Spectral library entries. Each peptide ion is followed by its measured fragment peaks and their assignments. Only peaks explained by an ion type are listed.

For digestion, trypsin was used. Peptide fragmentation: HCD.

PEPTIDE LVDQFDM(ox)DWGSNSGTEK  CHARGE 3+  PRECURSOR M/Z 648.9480
147.113 / 19 y1
159.092 / 65 imm(W)
185.165 / 67 a2
213.160 / 30 b2
244.092 / 34 DQ internal
258.146 / 6 y2-H2O
263.070 / 13 DM(ox) internal
328.187 / 4 b3
343.162 / 4 VDQ internal
410.136 / 5 FDM(ox) internal
434.226 / 6 y4
521.259 / 14 y5
525.166 / 5 FDM(ox)D internal
605.248 / 4 y11-H2O(2+)
617.301 / 4 y6-H2O
635.303 / 14 y6
722.328 / 28 y7
761.345 / 14 y8-H2O
762.334 / 5 y8-NH3
779.352 / 100 y8
965.441 / 13 y9
980.408 / 4 b8
1080.458 / 5 y10
Chance of being right: 99%

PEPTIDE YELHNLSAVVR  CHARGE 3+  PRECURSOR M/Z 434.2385
158.092 / 7 y1-NH3
159.076 / 3 SA internal
175.119 / 41 y1
183.113 / 3 LS-H2O internal
201.122 / 4 LS internal
223.155 / 8 LH-CO internal
251.150 / 35 LH internal
252.108 / 17 HN internal
257.160 / 18 y2-NH3
258.144 / 8 SAV internal
265.118 / 36 a2
274.187 / 29 y2
293.112 / 14 b2
329.151 / 14 b5(2+)
356.227 / 4 y3-NH3
365.192 / 16 LHN internal
373.255 / 39 y3
380.191 / 14 ELH internal
439.747 / 8 y8-NH3(2+)
440.250 / 9 y8-NH3(2+) iso1
444.292 / 64 y4
448.259 / 52 y8(2+)
494.234 / 9 ELHN internal
504.802 / 9 y9(2+)
513.314 / 3 y5-H2O
515.260 / 6 a4
531.324 / 100 y5
543.251 / 12 b4
560.316 / 17 y10-H2O(2+)
569.323 / 7 y10(2+)
640.271 / 7 b5-NH3
644.408 / 37 y6
657.294 / 16 b5
740.443 / 3 y7-H2O
741.421 / 15 y7-NH3
758.451 / 86 y7
895.513 / 10 y8
Chance of being right: 99%

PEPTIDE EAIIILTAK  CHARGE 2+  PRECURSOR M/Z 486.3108
147.113 / 21 y1
157.134 / 9 AI-CO internal
173.092 / 36 a2
183.077 / 21 b2-H2O
185.128 / 6 AI internal
197.128 / 6 LT-H2O internal
199.180 / 38 II-CO internal
200.139 / 7 y2-H2O
201.087 / 36 b2
201.123 / 19 y2-NH3
215.139 / 5 LT internal
218.150 / 30 y2
227.175 / 30 II internal
286.176 / 3 a3
296.160 / 11 b3-H2O
301.186 / 3 y3-H2O
310.213 / 6 ILT-H2O internal
314.170 / 10 b3
319.197 / 50 y3
328.224 / 6 ILT internal
340.260 / 8 III internal
399.262 / 5 ILTA internal
409.244 / 14 b4-H2O
414.270 / 12 y4-H2O
432.281 / 58 y4
527.355 / 5 y5-H2O
545.365 / 100 y5
658.449 / 80 y6
771.534 / 21 y7
Chance of being right: 99%

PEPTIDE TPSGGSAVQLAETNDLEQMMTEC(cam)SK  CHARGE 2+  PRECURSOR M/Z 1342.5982
171.112 / 7 a2
199.109 / 9 b2
202.083 / 5 SGG internal
234.145 / 9 y2
299.137 / 10 PSGG internal
394.174 / 61 y3
459.219 / 8 a6
469.203 / 12 b6-H2O
487.215 / 10 b6
505.209 / 10 y4-H2O
523.221 / 43 y4
540.243 / 48 b7-H2O
558.255 / 42 b7
624.266 / 89 y5
629.323 / 12 a8
639.312 / 38 b8-H2O
657.321 / 61 b8
755.307 / 67 y6
767.355 / 25 b9-H2O
785.383 / 37 b9
880.462 / 11 b10-H2O
881.446 / 13 b10-NH3
886.350 / 55 y7
898.456 / 51 b10
951.493 / 11 b11-H2O
969.517 / 11 b11
1014.407 / 36 y8
1143.453 / 47 y9
1256.535 / 46 y10
1485.603 / 39 y12
1586.657 / 57 y13
1698.698 / 15 y14-NH3
1715.687 / 44 y14
1786.738 / 78 y15
1787.734 / 100 y15 iso1
1899.826 / 54 y16
2010.871 / 56 y17-NH3
2027.851 / 30 y17
2126.910 / 13 y18
2197.980 / 13 y19
Chance of being right: 99%